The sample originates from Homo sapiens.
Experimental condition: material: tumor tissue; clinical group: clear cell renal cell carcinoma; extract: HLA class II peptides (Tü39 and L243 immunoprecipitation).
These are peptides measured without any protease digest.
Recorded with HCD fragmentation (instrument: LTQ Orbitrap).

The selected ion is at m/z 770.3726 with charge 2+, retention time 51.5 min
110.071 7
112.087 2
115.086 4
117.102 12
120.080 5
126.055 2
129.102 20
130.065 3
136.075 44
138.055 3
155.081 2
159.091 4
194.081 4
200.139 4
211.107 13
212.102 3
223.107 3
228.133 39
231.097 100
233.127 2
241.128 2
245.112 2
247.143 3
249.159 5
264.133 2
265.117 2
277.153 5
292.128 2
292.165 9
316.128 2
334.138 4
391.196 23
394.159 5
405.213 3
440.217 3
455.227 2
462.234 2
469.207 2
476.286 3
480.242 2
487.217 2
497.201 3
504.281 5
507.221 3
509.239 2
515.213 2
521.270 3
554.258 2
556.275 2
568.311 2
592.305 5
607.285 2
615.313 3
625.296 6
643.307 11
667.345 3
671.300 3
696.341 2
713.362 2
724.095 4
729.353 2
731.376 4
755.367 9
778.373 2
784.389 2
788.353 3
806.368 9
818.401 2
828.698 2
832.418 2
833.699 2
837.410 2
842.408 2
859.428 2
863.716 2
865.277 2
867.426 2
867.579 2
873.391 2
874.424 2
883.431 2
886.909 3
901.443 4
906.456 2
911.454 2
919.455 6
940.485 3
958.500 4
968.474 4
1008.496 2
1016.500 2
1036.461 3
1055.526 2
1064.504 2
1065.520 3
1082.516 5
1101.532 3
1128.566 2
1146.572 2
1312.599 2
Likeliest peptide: VQYIYKYTSYPD - 0.99
Calculated mass: 1538.7293 Da; Share of listed intensity explained: 56%; Cleavages seen: 7 of 11; Protein match: Tumor necrosis factor ligand superfamily member 10 (TNFSF10, P50591); Stretches of unproven order: V1-Q2, K6-Y7, T8-S9, P11-D12
Fragment ions:
y2: 231.097
y3: 394.159
y7: 873.391
y8: 1036.461
y10: 1312.599
b2: 228.133
b3: 391.196
b4: 504.281
b5: 667.345
b7: 958.500
b9: 1146.572
b2-NH3: 211.107
b7-H2O: 940.485
b8-H2O^2: 521.270
b9-H2O: 1128.566
a2: 200.139
a4: 476.286
int(YI-CO): 249.159
int(QY-CO): 264.133
int(YT): 265.117
int(YI): 277.153
int(QY): 292.128
int(YK): 292.165
int(QYI): 405.213
int(YIY): 440.217
int(YKY): 455.227
int(KYTS): 480.242
int(YTSY): 515.213
int(YKYT): 556.275
int(YIYK): 568.311
imm. Y: 136.075